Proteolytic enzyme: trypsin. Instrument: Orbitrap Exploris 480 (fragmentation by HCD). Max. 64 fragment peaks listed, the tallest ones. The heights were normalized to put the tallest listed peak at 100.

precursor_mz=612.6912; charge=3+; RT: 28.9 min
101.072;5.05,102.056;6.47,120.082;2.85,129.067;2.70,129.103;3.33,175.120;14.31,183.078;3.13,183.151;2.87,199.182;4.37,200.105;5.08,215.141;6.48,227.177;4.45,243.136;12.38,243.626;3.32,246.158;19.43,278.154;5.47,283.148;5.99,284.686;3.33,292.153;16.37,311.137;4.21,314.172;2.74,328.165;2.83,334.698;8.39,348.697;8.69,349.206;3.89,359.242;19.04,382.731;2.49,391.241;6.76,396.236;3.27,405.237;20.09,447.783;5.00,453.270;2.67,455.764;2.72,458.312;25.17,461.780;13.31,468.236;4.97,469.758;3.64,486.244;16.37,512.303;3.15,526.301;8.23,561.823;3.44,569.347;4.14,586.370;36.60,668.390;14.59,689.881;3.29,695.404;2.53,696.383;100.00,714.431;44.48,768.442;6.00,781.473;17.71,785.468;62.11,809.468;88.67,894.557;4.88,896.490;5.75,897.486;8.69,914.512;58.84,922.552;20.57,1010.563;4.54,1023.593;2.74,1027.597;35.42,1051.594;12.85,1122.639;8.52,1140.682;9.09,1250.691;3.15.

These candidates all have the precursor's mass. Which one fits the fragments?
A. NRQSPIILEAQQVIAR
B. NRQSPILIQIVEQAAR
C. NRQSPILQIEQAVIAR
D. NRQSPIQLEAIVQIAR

Final answer: A, NRQSPIILEAQQVIAR.

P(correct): 0.99
Peak labels: 175.120: y1+ +R; 246.158: y2+ +A; 359.242: y3+ +I; 458.312: y4+ +V; 586.370: y5+ +Q; 714.431: y6+ +Q; 785.468: y7+ +A; 914.512: y8+ +E; 1027.597: y9+ +L; 1140.682: y10+ +I; 486.244: b4+; 243.626: b4++; 292.153: b5++ +P; 696.383: b6+ +I; 348.697: b6++; 809.468: b7+ +I; 405.237: b7++; 922.552: b8+ +L; 461.780: b8++; 1051.594: b9+ +E; 526.301: b9++; 1122.639: b10+ +A; 561.823: b10++; 1250.691: b11+ +Q; 689.881: b12++ +Q; 569.347: y5-NH3+; 349.206: y6-NH3++; 768.442: y7-NH3+; 897.486: y8-NH3+; 1010.563: y9-NH3+; 468.236: b4-H2O+; 283.148: b5-H2O++; 396.236: b7-H2O++; 453.270: b8-NH3++; 668.390: a6+; 781.473: a7+; 894.557: a8+; 199.182: int II-CO; 200.105: int AQ; 215.141: int LE-CO; 227.177: int II; 243.136: int LE; 314.172: int LEA; 328.165: int AQQ; 101.072: imm. Q; 102.056: imm. E